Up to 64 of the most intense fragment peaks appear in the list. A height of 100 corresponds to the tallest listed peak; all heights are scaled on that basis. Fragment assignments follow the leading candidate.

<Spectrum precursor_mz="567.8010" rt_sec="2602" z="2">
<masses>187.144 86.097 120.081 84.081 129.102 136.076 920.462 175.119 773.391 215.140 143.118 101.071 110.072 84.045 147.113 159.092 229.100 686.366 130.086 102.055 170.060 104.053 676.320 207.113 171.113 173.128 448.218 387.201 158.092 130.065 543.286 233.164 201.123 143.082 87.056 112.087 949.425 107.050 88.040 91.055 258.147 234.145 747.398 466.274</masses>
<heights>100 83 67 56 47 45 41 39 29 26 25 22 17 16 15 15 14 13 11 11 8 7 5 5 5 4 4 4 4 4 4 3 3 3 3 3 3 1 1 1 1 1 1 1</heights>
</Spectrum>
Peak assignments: y1 +R 175.12, y3 +YK 466.27, y5 +GY 686.37, y6 +S 773.39, y6²⁺ 387.20, y7 +F 920.46, b2 +TL 215.14, y1-NH3 158.09, a2 187.14, K-NH3 immonium 84.08, L/I immonium 86.10, R-NH3 immonium 112.09, F immonium 120.08, Y immonium 136.08
Sequence: TLFSGYYKR (98%)
Elemental formula: C54H79N13O14; Theoretical neutral mass: 1133.5869 Da; Cleavages seen: 5 of 8; Neutral mass: 1133.587 Da; Stretches of unproven order: T1-L2, G5-Y6, Y7-K8

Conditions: This one is from Arabidopsis thaliana. Experimental condition: strain: Col-0; material: roots; treatment: naphthyl acetic acid; dose: 5 µM; time: 3 days after treatment (17 days growth); medium: 0.3x Murashige and Skoog, 1% sucrose, liquid; extract: anti-GFP co-immunoprecipitation of crosslinked microsomes. Protein cleavage by trypsin. The instrument in this experiment was Q Exactive.